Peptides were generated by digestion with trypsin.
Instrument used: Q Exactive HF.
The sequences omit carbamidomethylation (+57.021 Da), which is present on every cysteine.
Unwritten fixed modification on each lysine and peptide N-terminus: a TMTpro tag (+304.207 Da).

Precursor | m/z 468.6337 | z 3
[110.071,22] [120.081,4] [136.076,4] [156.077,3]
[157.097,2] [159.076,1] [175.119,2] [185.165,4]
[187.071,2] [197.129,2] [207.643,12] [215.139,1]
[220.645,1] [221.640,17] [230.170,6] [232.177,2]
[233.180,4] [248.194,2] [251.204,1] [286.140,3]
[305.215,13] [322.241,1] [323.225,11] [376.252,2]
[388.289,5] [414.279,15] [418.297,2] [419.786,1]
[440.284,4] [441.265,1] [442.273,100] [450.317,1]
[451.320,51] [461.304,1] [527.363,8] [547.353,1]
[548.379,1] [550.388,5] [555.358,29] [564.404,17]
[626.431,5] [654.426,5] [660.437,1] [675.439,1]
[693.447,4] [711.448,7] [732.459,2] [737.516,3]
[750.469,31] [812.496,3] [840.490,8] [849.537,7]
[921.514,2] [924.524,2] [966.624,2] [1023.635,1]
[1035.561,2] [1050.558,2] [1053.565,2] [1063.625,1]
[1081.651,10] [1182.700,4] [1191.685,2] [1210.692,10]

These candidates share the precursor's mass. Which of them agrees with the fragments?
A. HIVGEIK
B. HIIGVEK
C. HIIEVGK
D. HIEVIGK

A, namely HIVGEIK. b and y ions that find a matching peak: 11 for A, 5 for B, 5 for C and 5 for D.

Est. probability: 0.99
Assignments: 110.071 (imm. H), 157.097 (internal-VG), 159.076 (internal-GE-CO), 187.071 (internal-GE), 221.640 (b(1)^2+), 286.140 (internal-VGE), 305.215 (cleaved tag), 414.279 (a(1)), 442.273 (b(1)), 451.320 (y(1)), 527.363 (a(2)), 555.358 (b(2)), 564.404 (y(2)), 626.431 (a(3)), 654.426 (b(3)), 675.439 (y(3)-H2O), 693.447 (y(3)), 711.448 (b(4)), 732.459 (y(4)-H2O), 750.469 (y(4)), 812.496 (a(5)), 840.490 (b(5)), 849.537 (y(5))